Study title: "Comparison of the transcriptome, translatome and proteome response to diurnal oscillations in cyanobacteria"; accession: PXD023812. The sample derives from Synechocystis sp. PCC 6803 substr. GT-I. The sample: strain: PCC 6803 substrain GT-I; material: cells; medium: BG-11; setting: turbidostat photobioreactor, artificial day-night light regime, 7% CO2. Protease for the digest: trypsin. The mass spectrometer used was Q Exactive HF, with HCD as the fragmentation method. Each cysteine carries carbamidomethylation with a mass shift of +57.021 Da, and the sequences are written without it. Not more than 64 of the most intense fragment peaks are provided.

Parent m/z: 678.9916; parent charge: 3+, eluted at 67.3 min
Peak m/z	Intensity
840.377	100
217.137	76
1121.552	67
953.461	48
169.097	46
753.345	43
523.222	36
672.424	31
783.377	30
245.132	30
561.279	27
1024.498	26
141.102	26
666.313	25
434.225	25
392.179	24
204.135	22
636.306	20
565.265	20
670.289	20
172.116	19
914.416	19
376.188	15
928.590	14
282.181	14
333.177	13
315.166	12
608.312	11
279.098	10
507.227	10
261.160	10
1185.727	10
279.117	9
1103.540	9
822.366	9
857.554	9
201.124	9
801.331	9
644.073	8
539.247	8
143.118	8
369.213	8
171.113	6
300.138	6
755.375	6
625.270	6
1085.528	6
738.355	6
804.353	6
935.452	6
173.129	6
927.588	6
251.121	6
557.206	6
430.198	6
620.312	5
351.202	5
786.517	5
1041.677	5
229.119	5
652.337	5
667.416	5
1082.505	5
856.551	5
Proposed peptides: {"MIYDIFMPALSSTMTEGK": "99%"}
Modifications: none; Intensity explained: 81%; Bond coverage: 14 of 17; From protein: Dihydrolipoamide acetyltransferase component of pyruvate dehydrogenase complex (odhB, P74510); Organism: Synechocystis sp.; Precursor neutral mass: 2033.953 Da; Residues the ladder does not order: M1-I2, Y3-D4, G17-K18
Matched peaks:
ion	m/z
internal-PA-CO	141.10
internal-PA	169.10
internal-LS-CO	173.13
internal-LS	201.12
y2	204.14
a2	217.14
internal-DI	229.12
b2	245.13
internal-FM-CO	251.12
internal-IF	261.16
internal-YD	279.10
internal-FM	279.12
internal-PAL	282.18
internal-MPA	300.14
y3-H2O	315.17
y3	333.18
internal-PALS	369.21
internal-DIF	376.19
internal-IYD	392.18
y4	434.23
internal-DIFM	507.23
b4	523.22
internal-YDIF	539.25
y11 2+	561.28
y5	565.27
a5	608.31
b5	636.31
y6	666.31
y7	753.35
a6	755.38
b6	783.38
y8-H2O	822.37
y8	840.38
b7	914.42
y9-H2O	935.45
y9	953.46
y10	1024.50
b9	1082.51
y11-H2O	1103.54
y11	1121.55